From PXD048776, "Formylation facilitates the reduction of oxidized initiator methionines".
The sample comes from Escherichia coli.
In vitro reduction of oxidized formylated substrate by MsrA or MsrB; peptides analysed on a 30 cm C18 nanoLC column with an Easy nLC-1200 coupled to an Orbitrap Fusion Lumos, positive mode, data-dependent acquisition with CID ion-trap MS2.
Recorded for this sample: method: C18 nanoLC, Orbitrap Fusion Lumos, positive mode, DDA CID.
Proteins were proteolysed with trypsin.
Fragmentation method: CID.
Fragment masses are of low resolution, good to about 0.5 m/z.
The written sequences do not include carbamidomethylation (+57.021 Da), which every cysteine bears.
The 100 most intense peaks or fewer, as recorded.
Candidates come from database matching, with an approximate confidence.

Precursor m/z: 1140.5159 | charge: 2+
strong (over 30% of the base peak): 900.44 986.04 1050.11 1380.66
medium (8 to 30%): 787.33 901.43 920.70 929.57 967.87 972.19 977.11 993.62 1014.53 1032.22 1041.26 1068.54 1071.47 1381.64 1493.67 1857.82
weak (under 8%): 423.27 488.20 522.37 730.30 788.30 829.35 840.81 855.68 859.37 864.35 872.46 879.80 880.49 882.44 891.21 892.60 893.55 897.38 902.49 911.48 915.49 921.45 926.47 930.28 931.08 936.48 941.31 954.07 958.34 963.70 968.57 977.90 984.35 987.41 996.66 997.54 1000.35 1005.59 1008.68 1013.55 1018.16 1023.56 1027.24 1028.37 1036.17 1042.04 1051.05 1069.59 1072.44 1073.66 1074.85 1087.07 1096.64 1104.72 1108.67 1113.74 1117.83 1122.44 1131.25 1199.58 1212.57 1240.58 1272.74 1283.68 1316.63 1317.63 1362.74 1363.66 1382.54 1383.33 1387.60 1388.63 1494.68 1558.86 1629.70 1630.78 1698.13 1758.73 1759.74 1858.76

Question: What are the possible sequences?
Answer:
* AHEGSTGFIPAGM[Oxidation]DGNAEVIGAY (0.99)

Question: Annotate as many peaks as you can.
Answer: 423.27 y4 | 522.37 y5 | 787.33 b8 | 788.30 b8+i | 872.46 a9 | 882.44 b9-H2O | 893.55 y9 | 900.44 b9 | 901.43 b9+i | 929.57 b19^2 | 977.11 b20-H2O^2 | 986.04 b20^2 | 1014.53 b21^2 | 1050.11 b22^2 | 1068.54 b11 | 1069.59 b11+i | 1212.57 y12 | 1380.66 y14 | 1381.64 y14+i | 1387.60 b14 | 1388.63 b14+i | 1493.67 y15 | 1494.68 y15+i | 1629.70 b17 | 1630.78 b17+i | 1758.73 b18 | 1759.74 b18+i | 1857.82 b19 | 1858.76 b19+i

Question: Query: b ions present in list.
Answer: b8, b9, b11, b14, b17, b18, b19, b20, b21 and b22.

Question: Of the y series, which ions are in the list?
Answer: y4, y5, y9, y12, y14 and y15.